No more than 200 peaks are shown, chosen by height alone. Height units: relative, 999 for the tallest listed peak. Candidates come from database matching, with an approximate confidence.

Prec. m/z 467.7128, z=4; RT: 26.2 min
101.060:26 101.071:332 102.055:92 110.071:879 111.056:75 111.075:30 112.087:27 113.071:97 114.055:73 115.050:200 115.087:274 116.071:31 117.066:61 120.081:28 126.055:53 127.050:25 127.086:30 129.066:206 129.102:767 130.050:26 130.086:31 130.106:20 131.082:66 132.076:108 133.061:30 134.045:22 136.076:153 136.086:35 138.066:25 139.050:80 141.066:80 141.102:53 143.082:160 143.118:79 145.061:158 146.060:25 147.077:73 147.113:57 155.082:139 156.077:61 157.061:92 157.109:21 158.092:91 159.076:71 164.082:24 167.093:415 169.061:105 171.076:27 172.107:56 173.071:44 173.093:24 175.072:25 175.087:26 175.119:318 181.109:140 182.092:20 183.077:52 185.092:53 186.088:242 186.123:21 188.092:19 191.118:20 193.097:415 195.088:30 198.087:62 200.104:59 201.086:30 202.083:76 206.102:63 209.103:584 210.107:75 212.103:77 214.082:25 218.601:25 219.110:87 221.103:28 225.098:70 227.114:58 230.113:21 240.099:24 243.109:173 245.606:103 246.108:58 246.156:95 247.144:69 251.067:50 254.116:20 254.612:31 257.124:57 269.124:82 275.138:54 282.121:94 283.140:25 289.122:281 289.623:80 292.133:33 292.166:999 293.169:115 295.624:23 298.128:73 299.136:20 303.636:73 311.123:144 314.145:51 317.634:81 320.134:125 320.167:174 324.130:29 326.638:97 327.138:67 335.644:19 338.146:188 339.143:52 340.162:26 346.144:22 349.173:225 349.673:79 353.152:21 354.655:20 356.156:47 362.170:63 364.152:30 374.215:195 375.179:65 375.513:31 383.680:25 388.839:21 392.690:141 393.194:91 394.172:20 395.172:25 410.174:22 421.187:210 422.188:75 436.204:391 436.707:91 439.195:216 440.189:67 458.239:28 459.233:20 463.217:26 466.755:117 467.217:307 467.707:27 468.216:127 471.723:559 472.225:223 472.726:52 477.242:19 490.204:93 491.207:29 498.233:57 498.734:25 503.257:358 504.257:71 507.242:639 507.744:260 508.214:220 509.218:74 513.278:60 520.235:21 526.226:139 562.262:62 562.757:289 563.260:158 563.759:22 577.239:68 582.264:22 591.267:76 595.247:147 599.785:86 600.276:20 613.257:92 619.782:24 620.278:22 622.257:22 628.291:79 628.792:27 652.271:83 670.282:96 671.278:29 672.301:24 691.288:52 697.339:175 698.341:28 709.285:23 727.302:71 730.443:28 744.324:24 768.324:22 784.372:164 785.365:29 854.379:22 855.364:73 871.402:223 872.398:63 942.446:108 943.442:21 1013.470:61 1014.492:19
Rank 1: HAETSSGGQAASSH(+57.02)EQAR
Estimated confidence: high, 90%
Calculated mass: 1866.8205 Da
Mass error: +0.9 ppm
Explained intensity: 61%
Cleavages seen: 16 of 17
Protein: Filaggrin (FLG, P20930)
Protein's organism: Homo sapiens
Observed mass: 1866.822 Da
Stretches of unproven order: H1-A2
Identified fragments: 110.071 imm H, 507.242 y9^2+, 209.103 b2, 471.723 y8^2+, 436.204 y7^2+, 503.257 y4, 101.071 imm Q, 175.119 y1, 562.757 y10-17^2+, 115.087 int AA-28, 507.744 y9^2+ isotope, 186.088 int GQ, 349.173 y5^2+, 472.225 y8^2+ isotope, 871.402 y7, 508.214 b5-18, 439.195 b4, 421.187 b4-18, 115.050 int GG, 374.215 y3, 338.146 b3, 697.339 y5, 243.109 int GGQ, 784.372 y6, 143.082 int AA, 145.061 int SG, 563.260 y10-17^2+ isotope, 595.247 b6-18, 392.690 y6^2+, 181.109 a2, 526.226 b5, 320.134 b3-18, 942.446 y8, 326.638 b7-18^2+, 670.282 b7, 246.156 y2, 282.121 int SH(+57.02), 157.061 int SS-18, 613.257 b6, 102.055 imm E, 158.092 y1-17, 436.707 y7^2+ isotope, 393.194 y6^2+ isotope, 599.785 y11^2+, 652.271 b7-18, 141.066 int AS-18, 628.291 y12^2+, 349.673 y5^2+ isotope, 212.103 int AAS-18, 591.267 y11-17^2+, 202.083 int SGG, 210.107 b2 isotope, 422.188 b4-18 isotope, 509.218 b5-18 isotope, 147.077 int SS-28, 298.128 b6-18^2+, 855.364 b9, 727.302 b8, 159.076 int AS, 504.257 y4 isotope, 440.189 int ASSH(+57.02), 327.138 b7-18^2+ isotope, 131.082 int AS-28, 872.398 y7 isotope, 562.262 y10-18^2+, 117.066 int SG-28, 1013.470 y9, 200.104 int QA, 246.108 int ASS, 257.124 int GQA, 498.233 y9-18^2+, 172.107 int QA-28, 472.726 y8^2+ 2nd isotope, 183.077 int AE-18, 314.145 int GGQA, 254.612 b5-18^2+, 201.086 int AE, 111.075 imm H isotope, 364.152 b8^2+, 324.130 int H(+57.02)E, 698.341 y5 isotope, 112.087 imm R-17, 628.792 y12^2+ isotope, 383.680 y6-18^2+, 175.072 int SS, 498.734 y9-18^2+ isotope, 127.050 int SG-18, 619.782 y12-17^2+, 173.093 int AE-28, 709.285 b8-18, 563.759 y10-17^2+ 2nd isotope, 620.278 y12-17^2+ isotope, 854.379 y7-17, 230.113 int AAS, 943.442 y8 isotope, 157.109 y1-18, 335.644 b7^2+

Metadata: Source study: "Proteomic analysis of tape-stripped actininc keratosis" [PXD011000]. Sampled organism(s): Homo sapiens. Recorded for this sample: material: skin stratum corneum (tape strip); clinical group: normal skin. The sample was digested using trypsin. Fragment spectra were generated by HCD and measured on Q Exactive.